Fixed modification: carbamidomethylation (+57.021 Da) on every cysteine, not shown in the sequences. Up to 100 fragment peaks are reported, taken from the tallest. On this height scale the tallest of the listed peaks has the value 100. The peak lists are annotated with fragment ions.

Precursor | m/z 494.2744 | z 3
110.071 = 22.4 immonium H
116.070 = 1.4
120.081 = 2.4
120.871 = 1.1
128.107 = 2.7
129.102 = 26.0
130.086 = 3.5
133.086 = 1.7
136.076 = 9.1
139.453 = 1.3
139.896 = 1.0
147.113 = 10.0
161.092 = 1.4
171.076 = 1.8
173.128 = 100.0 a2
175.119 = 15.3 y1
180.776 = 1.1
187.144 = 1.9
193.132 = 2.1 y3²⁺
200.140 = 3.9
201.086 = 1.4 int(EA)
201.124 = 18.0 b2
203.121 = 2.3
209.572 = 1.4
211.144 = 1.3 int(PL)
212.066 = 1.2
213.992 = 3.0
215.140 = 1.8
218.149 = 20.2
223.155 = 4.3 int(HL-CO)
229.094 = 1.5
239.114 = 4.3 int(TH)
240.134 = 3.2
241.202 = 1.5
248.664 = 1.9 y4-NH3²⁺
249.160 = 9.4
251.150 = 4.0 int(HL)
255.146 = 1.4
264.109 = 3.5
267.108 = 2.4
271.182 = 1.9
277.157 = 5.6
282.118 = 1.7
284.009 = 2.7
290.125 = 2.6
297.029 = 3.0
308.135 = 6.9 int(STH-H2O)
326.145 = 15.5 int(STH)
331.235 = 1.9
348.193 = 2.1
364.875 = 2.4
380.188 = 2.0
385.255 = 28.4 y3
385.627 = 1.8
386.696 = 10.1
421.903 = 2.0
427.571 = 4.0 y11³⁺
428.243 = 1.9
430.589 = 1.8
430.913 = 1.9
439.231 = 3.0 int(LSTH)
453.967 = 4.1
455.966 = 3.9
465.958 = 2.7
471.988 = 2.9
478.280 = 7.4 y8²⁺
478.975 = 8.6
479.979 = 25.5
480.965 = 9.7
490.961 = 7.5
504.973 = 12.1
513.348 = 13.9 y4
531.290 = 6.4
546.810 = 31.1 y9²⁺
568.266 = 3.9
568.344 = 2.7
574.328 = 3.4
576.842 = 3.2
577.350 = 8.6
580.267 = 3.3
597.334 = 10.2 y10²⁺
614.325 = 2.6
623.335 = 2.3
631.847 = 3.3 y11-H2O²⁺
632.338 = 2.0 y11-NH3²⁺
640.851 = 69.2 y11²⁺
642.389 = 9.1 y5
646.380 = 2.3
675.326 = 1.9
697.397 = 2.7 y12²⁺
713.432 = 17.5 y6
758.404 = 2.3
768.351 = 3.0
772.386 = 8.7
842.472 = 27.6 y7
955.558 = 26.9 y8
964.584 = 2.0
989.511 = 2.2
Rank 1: SLSTHLEAEKPLR
Est. probability: 0.99
PTMs: none
Elemental formula: C64H109N19O21
Calculated mass: 1479.8045 Da
Error: -2.1 ppm
Cleavages seen: 11 of 12
Protein's organism: Homo sapiens

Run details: Sample: Homo sapiens. Fragmentation was done with HCD.